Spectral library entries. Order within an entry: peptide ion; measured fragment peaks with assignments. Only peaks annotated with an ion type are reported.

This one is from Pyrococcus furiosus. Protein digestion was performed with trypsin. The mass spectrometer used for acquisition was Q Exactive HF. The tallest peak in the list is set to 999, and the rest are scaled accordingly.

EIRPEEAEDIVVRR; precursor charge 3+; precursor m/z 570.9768
'112.087' '104' <immonium R-17>
'175.119' '470' <y1>
'215.139' '113' <a2>
'245.076' '44' <int(ED)>
'316.113' '47' <int(AED)>
'321.724' '999' <y5^2+>
'379.237' '167' <y6^2+>
'399.236' '55' <b3>
'413.215' '107' <b7^2+>
'430.289' '86' <y3>
'479.276' '104' <y8^2+>
'512.328' '143' <y4-17>
'527.963' '414' <y13^3+>
'529.350' '78' <y4>
'564.973' '247' <prec-18^3+>
'625.329' '46' <b5>
'656.849' '314' <y11^2+>
'1069.485' '268' <b9>
How sure: 99%

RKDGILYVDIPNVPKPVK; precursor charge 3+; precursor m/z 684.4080
'129.103' '275' <y1-18>
'130.087' '86' <y1-17>
'136.076' '739' <immonium Y>
'147.113' '150' <y1>
'169.134' '53' <int(VP-28)>
'183.150' '28' <int(IP-28)>
'184.110' '35' <int(PN-28)>
'197.129' '56' <int(VP)>
'211.144' '94' <int(IP)>
'212.103' '606' <int(PN)>
'226.156' '744' <int(PK)>
'235.144' '143' <int(YV-28)>
'263.139' '64' <int(YV)>
'277.155' '46' <b5-17^2+>
'311.171' '270' <int(PNV)>
'325.225' '126' <y3-18>
'343.235' '623' <y3>
'378.167' '166' <int(YVD)>
'400.232' '180' <b3>
'408.227' '23' <int(PNVP)>
'422.275' '121' <int(VPKP)>
'423.748' '111' <b7^2+>
'431.267' '41' <y8-17^2+>
'439.776' '423' <y8^2+>
'530.794' '541' <b9^2+>
'536.323' '52' <int(PNVPK)>
'542.341' '57' <a5>
'568.382' '804' <y5>
'570.330' '96' <b5>
'667.447' '66' <y6>
'732.437' '46' <y13-18^2+>
'733.409' '147' <b13-18^2+>
'781.496' '123' <y7>
'846.488' '205' <b7>
'861.528' '46' <y8-17>
'878.549' '999' <y8>
'991.632' '37' <y9>
'1043.554' '32' <b9-17>
'1060.578' '782' <b9>
'1106.650' '130' <y10>
'1173.661' '165' <b10>
'1205.725' '35' <y11>
How sure: 95%
Next best: RKDGIYLVDIPNVPKPVK [5%]

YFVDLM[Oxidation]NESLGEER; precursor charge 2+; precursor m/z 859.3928
'120.081' '270' <immonium F>
'136.076' '554' <immonium Y>
'175.120' '178' <y1>
'262.085' '33' <int(M[Oxidation]N)>
'283.144' '999' <a2>
'304.161' '168' <y2>
'311.138' '504' <b2>
'362.171' '96' <int(FVD)>
'376.151' '38' <int(DLM[Oxidation])>
'490.226' '177' <y4>
'525.229' '35' <b4>
'603.307' '58' <y5>
'690.338' '262' <y6>
'819.381' '128' <y7>
'916.392' '31' <y8-17>
'933.434' '256' <y8>
'1016.457' '189' <y9-64>
'1080.459' '87' <y9>
'1193.545' '33' <y10>
'1244.571' '243' <y11-64>
'1308.555' '138' <y11>
'1343.632' '113' <y12-64>
'1407.622' '46' <y12>
How sure: 99%

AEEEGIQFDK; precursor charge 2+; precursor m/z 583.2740
'129.102' '152' <y1-18>
'173.092' '999' <a2>
'201.087' '675' <b2>
'262.139' '97' <y2>
'409.209' '288' <y3>
'520.241' '262' <y4-17>
'537.268' '178' <y4>
'707.378' '233' <y6>
How sure: 99%